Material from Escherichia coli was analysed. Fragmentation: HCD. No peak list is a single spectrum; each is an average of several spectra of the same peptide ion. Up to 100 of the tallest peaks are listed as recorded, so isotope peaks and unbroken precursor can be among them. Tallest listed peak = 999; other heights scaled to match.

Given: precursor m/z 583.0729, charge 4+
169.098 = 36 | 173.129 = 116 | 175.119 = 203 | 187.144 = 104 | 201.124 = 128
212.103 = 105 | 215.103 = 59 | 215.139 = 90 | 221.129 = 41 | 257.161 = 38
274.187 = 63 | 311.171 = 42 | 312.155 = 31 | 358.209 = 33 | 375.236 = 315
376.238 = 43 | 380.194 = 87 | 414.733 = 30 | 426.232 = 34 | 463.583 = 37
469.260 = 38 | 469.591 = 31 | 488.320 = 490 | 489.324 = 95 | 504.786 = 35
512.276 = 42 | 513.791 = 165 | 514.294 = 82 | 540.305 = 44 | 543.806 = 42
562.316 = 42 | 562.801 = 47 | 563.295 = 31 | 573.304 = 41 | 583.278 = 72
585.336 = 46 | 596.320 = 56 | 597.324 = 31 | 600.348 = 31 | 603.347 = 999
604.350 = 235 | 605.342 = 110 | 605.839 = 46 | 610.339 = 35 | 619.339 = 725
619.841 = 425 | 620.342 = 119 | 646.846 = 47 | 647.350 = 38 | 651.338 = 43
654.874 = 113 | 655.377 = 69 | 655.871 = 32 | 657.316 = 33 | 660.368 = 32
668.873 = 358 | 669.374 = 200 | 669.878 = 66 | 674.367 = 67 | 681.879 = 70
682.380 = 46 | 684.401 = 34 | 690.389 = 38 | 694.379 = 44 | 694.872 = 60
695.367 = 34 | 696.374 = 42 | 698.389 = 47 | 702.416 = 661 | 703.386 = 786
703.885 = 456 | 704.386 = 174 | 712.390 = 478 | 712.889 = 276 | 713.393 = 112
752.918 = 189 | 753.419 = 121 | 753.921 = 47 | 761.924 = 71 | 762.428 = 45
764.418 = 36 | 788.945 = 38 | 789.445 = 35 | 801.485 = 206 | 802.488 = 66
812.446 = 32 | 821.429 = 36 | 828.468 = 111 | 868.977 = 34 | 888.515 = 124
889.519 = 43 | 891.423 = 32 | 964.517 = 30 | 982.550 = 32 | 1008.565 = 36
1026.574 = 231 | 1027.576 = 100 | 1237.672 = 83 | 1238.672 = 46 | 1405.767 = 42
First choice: LTGMAFRVPT[+57.0215]PNVSVVDLTVR
Confidence: almost certain, 99%
Elemental formula: C103H173N29O30S
Matched intensity: 37%
Cleavages seen: 9 of 20
Protein: Glyceraldehyde-3-phosphate dehydrogenase A (gapA, P0A9B2)
Organism: Escherichia coli
Fragment ions:
173.129  internal TV-28
175.119  y1
187.144  a2
201.124  internal TV
212.103  internal PN
215.103  internal VD
215.139  b2
257.161  y2-17
274.187  y2
311.171  internal PNV
358.209  y3-17
375.236  y3
376.238  y3 M+1
488.320  y4
489.324  y4 M+1
585.336  y5-18
603.347  y5
604.350  y5 M+1
605.342  y5 M+2
684.401  y6-18
702.416  y6
801.485  y7
802.488  y7 M+1
888.515  y8
889.519  y8 M+1